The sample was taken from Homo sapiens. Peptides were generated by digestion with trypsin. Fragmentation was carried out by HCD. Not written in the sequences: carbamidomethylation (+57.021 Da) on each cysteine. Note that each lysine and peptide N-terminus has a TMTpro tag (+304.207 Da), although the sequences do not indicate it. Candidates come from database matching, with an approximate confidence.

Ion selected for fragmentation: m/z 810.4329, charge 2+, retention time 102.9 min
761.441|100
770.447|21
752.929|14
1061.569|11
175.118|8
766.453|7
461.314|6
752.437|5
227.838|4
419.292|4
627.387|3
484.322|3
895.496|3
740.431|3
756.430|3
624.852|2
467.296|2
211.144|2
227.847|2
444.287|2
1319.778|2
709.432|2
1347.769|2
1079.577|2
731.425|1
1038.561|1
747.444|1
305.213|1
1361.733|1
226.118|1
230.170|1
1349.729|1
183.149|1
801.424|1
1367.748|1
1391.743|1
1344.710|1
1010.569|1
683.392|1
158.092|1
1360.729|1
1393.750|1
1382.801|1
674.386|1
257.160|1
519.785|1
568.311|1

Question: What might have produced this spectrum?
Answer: RPS(ph)EGPQPLVR
Match probability: 0.99

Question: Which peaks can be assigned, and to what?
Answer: 175.118: y1, 484.322: y4, 709.432: y6, 766.453: y7, 895.496: y8, 461.314: b1, 158.092: y1-NH3, 257.160: y2-NH3, 467.296: y4-NH3, 1061.569: y10-H3PO4, 627.387: b3-H3PO4, 756.430: b4-H3PO4, 1038.561: b7-H3PO4, 519.785: b7-H3PO4(2+), 568.311: b8-H3PO4(2+), 624.852: b9-H3PO4(2+), 1347.769: b10-H3PO4, 674.386: b10-H3PO4(2+), 761.441: precursor-H3PO4(2+), 801.424: precursor-H2O(2+), 183.149: int(PL-CO), 211.144: int(PL), 226.118: int(PQ), 305.213: whole tag

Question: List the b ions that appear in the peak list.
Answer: b1.

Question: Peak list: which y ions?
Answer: y1, y4, y6, y7 and y8.

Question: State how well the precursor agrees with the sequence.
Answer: The theoretical value, m/z 810.4331, yields a relative error of -0.3 ppm.